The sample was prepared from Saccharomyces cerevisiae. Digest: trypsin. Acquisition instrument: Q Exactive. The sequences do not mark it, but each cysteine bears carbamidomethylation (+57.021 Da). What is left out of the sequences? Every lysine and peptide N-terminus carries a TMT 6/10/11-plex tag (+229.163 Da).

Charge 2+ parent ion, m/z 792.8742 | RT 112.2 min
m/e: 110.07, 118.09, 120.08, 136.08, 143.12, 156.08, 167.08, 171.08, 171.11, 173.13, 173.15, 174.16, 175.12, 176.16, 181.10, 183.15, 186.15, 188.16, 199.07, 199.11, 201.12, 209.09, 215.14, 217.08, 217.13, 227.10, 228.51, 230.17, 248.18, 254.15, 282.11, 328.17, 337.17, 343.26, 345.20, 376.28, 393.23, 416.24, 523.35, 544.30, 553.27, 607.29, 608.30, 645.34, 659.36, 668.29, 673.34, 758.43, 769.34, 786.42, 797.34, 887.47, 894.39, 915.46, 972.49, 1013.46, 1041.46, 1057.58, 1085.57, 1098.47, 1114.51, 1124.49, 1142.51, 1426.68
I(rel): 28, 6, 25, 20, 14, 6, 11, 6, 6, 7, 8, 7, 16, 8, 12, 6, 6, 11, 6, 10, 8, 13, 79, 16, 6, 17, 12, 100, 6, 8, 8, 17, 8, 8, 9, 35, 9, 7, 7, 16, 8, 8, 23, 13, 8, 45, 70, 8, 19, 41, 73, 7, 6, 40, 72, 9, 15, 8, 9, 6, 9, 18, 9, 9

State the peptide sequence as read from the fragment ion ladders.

Precursor: m/z 792.8742; charge: 2+; neutral mass: 1583.734 Da.

Take water plus a proton (19.018) as the start and read the y series from the C-terminus:
y1 118.09: +99.07 = V
y2 215.14: +97.05 = P
y 544.30: +329.16 = unidentified residues
How far from the last y ion to MH+? 1040.44 = unidentified residues

Here is the b series, read from the N-terminus and starting from a proton (1.007):
b1 393.23: +392.22 = Y with the terminal +229.16
b2 553.27: +160.04 = C(+57.02)
b3 668.29: +115.02 = D
b4 797.34: +129.05 = E
b5 894.39: +97.05 = P
b6 1041.46: +147.07 = F
b7 1142.51: +101.05 = T

From b 1142.51, y 215.14 and the neutral mass: 228.10 = a gap, perhaps D + L/I, or E + V, or M + P, or N + N

Partial sequence: YCDEPFT[gap 228.10]PV.

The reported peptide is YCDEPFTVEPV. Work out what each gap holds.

The gap of 228.10 is VE, calculated 228.111.
Calculated mass 1583.738 Da; observed 1583.734 Da.

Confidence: 99%
Peak identities: 118.09 y1, 120.08 imm F, 136.08 imm Y, 215.14 y2, 230.17 tag ion, 393.23 b1, 544.30 y5, 553.27 b2, 668.29 b3, 769.34 a4, 797.34 b4, 894.39 b5, 1013.46 a6, 1041.46 b6, 1114.51 a7, 1124.49 b7-H2O, 1142.51 b7